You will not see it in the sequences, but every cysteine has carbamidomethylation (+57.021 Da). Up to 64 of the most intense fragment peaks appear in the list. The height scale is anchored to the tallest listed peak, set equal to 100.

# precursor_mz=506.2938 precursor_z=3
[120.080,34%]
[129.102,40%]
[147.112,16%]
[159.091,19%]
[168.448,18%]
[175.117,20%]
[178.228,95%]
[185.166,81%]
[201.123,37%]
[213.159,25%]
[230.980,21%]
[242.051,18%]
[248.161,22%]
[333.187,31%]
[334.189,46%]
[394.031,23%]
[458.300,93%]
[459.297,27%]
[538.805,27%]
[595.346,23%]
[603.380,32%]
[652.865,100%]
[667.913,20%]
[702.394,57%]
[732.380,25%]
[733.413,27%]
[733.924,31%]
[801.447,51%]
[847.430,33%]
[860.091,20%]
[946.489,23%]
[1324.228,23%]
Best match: IVDLFKDLDPLTK (very strong, 99%)
Chemical formula: C71H117N15O21
Calculated mass: 1515.8548 Da
Share of listed intensity explained: 49%
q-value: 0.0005
Order not shown by the fragments: F5-K6, D7-D9, P10-L11
Labelled peaks: 120.080 -> imm F, 129.102 -> y1-18, 147.112 -> y1, 185.166 -> a2, 213.159 -> b2, 248.161 -> y2, 458.300 -> y4, 538.805 -> y9^2+, 595.346 -> y10^2+, 652.865 -> y11^2+, 702.394 -> y12^2+, 801.447 -> y7

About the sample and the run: Digested with trypsin. Spectra were recorded on Orbitrap Fusion Lumos using HCD fragmentation.